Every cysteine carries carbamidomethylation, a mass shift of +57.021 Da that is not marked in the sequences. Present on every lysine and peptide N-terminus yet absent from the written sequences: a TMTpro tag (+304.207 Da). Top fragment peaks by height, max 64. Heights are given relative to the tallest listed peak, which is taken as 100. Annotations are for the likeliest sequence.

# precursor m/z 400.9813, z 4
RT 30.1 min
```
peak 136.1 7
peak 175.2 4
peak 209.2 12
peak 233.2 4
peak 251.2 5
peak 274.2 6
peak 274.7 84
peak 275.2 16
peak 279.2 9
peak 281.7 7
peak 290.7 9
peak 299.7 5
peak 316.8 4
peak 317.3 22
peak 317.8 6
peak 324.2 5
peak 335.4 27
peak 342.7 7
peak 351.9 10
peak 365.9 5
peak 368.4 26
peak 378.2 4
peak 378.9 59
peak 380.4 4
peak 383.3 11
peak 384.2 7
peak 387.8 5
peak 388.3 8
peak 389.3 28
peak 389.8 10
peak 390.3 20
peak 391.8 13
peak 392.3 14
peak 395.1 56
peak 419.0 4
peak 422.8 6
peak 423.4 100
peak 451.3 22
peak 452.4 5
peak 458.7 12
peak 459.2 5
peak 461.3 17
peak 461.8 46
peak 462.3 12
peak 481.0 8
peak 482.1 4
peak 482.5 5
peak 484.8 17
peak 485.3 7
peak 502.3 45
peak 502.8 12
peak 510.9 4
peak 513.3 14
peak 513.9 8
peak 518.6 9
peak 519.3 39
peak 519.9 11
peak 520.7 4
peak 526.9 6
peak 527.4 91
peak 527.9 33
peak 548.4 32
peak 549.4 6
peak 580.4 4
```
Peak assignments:
| m/z | ion |
|---|---|
| 451.3 | y1 +K |
| 548.4 | y2 +P |
| 274.7 | y2++ |
| 378.9 | y4++ +AH |
| 484.8 | y6++ +PD |
| 317.3 | b3++ +GRD |
| 423.4 | b5++ +PD |
| 458.7 | b6++ +A |
| 527.4 | b7++ +H |
| 452.4 | y1 13C |
| 549.4 | y2 13C |
Leading candidate: GRDPDAHPK
How sure: very high, 99%
Competing matches: -
Modified residues: only the fixed ones; Formula: C57[13C]14H115N17[15N]4O20; Calculated monoisotopic mass: 1599.8978 Da; Matched intensity: 41%; Cleavages seen: 5 of 8; Protein's organism: Homo sapiens; Neutral mass: 1599.896 Da

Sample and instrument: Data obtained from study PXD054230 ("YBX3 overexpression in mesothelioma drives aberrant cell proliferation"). Taxon: Homo sapiens. The sample: material: cultured cells; mixed conditions: mesothelioma patient-derived cell lines 7T, 8T, 13T and healthy primary control cells. Digestion of the proteins employed trypsin. Mass spectrometer: Orbitrap Fusion Lumos. Fragmentation method: CID. Low-resolution MS/MS; allow 0.5 m/z on fragment masses.